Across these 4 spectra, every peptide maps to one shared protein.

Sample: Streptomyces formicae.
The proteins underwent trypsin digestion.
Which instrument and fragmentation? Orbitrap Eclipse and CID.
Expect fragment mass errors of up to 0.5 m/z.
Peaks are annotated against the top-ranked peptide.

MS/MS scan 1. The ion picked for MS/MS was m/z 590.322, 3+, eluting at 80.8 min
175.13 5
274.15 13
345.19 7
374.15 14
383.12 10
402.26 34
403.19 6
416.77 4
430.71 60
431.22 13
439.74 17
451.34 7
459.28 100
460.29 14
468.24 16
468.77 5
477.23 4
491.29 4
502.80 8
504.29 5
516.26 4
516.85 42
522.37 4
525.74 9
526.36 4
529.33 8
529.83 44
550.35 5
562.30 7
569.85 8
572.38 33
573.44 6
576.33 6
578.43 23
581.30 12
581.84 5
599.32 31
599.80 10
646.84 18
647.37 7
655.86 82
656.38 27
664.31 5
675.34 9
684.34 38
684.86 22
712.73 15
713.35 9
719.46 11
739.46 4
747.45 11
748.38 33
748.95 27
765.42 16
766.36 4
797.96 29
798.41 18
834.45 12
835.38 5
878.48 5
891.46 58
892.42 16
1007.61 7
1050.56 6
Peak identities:
m/z 459.28: y5
m/z 655.86: b11 2+
m/z 891.46: y9
m/z 516.85: b9-H2O 2+
m/z 684.34: b12 2+
m/z 402.26: y4
m/z 572.38: y6
m/z 748.38: b14 2+
m/z 599.32: b10 2+
m/z 797.96: b15 2+
m/z 646.84: b11-H2O 2+
m/z 439.74: b7 2+
m/z 765.42: b6
m/z 468.24: b8 2+
m/z 892.42: y9 isotope
m/z 712.73: b13 2+
m/z 460.29: y5 isotope
m/z 431.22: b2-H2O
m/z 274.15: y2
m/z 834.45: y8
m/z 719.46: y7
m/z 747.45: b6-H2O
m/z 525.74: b9 2+
m/z 675.34: b12-H2O 2+
m/z 502.80: y10 2+
m/z 345.19: y3
m/z 573.44: y6 isotope
m/z 403.19: y4 isotope
m/z 1050.56: b9
m/z 664.31: b5
m/z 835.38: y8 isotope
m/z 878.48: b7
m/z 581.84: y12 2+
m/z 175.13: y1
m/z 766.36: b6 isotope
m/z 739.46: b14-H2O 2+
Ranking:
  (+304.21)-SGGTGTLGDFLGGAVR, probability 0.99

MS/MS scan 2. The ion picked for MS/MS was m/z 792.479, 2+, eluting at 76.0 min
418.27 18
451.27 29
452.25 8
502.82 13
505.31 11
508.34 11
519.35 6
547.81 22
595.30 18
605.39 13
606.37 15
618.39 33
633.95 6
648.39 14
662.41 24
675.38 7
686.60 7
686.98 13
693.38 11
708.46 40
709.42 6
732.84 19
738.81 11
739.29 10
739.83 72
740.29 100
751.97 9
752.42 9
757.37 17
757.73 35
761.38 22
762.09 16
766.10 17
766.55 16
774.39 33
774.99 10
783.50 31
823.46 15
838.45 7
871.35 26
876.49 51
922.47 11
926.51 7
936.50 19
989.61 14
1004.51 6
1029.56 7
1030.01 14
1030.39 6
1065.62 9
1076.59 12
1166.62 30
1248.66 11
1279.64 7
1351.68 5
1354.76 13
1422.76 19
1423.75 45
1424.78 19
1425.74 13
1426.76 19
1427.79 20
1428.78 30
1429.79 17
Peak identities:
m/z 876.49: b5
m/z 708.46: y4
m/z 783.50: prec-H2O 2+
m/z 1166.62: y8
m/z 451.27: y1
m/z 761.38: b4
m/z 936.50: y6
m/z 418.27: b1
m/z 595.30: y3
m/z 823.46: y5
m/z 989.61: b6
m/z 648.39: b3
m/z 1076.59: b7
m/z 508.34: y2
m/z 1065.62: y7
m/z 452.25: y1 isotope
m/z 519.35: b2
m/z 709.42: y4 isotope
Ranking:
  (+304.21)-LTEIDLSGK(+304.21), probability 0.99

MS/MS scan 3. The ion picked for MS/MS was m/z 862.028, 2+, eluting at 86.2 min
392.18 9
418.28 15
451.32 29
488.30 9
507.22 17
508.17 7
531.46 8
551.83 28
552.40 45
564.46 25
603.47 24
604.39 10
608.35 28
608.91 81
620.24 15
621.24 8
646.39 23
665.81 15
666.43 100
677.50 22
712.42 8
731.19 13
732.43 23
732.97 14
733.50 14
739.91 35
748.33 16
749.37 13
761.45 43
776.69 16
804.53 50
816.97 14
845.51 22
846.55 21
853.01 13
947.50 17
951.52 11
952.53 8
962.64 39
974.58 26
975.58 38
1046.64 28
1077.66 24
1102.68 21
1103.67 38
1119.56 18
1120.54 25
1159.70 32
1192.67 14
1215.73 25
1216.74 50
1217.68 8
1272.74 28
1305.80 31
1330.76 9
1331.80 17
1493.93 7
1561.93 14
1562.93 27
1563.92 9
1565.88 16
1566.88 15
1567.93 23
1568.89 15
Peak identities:
m/z 761.45: b4
m/z 962.64: y6
m/z 1159.70: b8
m/z 1305.80: y9
m/z 451.32: y1
m/z 1272.74: b9
m/z 1046.64: b7
m/z 564.46: y2
m/z 1077.66: y7
m/z 646.39: b3
m/z 677.50: y3
m/z 947.50: b6
m/z 776.69: y4
m/z 418.28: b1
m/z 1192.67: y8
m/z 853.01: prec-H2O 2+
m/z 531.46: b2
Ranking:
  (+304.21)-ILDDGEVILK(+304.21), probability 0.99

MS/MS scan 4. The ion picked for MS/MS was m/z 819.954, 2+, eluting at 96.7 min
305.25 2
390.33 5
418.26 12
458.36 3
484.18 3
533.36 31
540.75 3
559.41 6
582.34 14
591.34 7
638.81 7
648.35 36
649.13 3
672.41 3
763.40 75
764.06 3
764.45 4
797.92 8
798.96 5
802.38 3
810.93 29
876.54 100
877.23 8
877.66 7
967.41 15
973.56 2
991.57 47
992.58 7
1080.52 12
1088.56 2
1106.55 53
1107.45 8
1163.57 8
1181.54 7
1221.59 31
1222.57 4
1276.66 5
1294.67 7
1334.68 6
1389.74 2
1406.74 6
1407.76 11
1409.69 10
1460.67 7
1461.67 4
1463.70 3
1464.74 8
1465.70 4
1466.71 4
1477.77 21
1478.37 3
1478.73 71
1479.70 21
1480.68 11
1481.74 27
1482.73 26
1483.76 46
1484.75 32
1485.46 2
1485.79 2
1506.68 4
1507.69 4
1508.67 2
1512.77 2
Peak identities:
m/z 876.54: y8
m/z 763.40: b4
m/z 1106.55: y10
m/z 991.57: y9
m/z 648.35: b3
m/z 1221.59: y11
m/z 533.36: b2
m/z 810.93: prec-H2O 2+
m/z 967.41: b6
m/z 418.26: b1
m/z 1080.52: b7
m/z 1407.76: b10
m/z 1107.45: y10 isotope
m/z 1163.57: b8-H2O
m/z 1464.74: b11
m/z 1294.67: b9
m/z 992.58: y9 isotope
m/z 1181.54: b8
m/z 559.41: y5
m/z 390.33: a1
m/z 1276.66: b9-H2O
m/z 1222.57: y11 isotope
m/z 1465.70: b11 isotope
m/z 458.36: y4
m/z 802.38: b5-H2O
m/z 672.41: y6
m/z 1088.56: y10-H2O
m/z 973.56: y9-H2O
m/z 1389.74: b10-H2O
Ranking:
  (+304.21)-LDDDGFLTLIGR, probability 0.99

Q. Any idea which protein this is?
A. Long-chain-fatty-acid--CoA ligase (KY5_0297c, A0A291Q1D9).

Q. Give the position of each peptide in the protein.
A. LTEIDLSGK (18-26), SGGTGTLGDFLGGAVR (245-260), ILDDGEVILK (320-329), LDDDGFLTLIGR (364-375).

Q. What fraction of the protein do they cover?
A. 47 of its 501 residues (9%).